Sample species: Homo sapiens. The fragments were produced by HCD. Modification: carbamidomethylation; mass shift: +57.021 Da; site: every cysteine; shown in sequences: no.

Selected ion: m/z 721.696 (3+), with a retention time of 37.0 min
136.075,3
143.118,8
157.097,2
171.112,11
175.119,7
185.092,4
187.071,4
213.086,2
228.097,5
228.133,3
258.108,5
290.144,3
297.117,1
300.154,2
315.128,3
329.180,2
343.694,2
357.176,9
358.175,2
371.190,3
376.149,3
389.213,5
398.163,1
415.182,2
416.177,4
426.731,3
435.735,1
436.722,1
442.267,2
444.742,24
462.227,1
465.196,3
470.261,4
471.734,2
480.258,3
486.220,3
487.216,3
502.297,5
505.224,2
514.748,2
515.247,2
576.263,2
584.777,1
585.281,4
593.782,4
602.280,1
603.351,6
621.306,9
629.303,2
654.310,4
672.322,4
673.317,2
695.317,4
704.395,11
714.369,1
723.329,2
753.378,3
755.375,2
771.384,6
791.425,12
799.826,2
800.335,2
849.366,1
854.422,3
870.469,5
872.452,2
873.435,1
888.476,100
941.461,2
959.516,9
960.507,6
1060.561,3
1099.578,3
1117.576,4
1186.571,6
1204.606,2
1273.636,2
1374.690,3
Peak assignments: 175.119: y1, 290.144: y2, 389.213: y3, 502.297: y4, 603.351: y5, 704.395: y6, 791.425: y7, 888.476: y8, 444.742: y8++, 959.516: y9, 480.258: y9++, 1060.561: y10, 1117.576: y11, 1204.606: y12, 171.112: b2, 228.133: b3, 357.176: b4, 470.261: b5, 585.281: b6, 672.322: b7, 771.384: b8, 343.694: y6-H2O++, 870.469: y8-H2O, 435.735: y8-H2O++, 1099.578: y11-H2O, 1273.636: y13-H2O, 1374.690: y14-H2O, 654.310: b7-H2O, 753.378: b8-H2O, 854.422: b9-H2O, 941.461: b10-H2O, 1186.571: b13-H2O, 143.118: a2, 329.180: a4, 442.267: a5, 157.097: internal PS-CO, 185.092: internal PS, 187.071: internal GE, 258.108: internal AGE, 300.154: internal GEI, 371.190: internal AGEI, 415.182: internal GEID
Ranked matches:
  VAGEIDSVTSSGTAPSTTLVDR, 99%
Modified residues: none
Formula: C89H151N25O37
Calculated monoisotopic mass: 2162.0703 Da
Protein's organism: Homo sapiens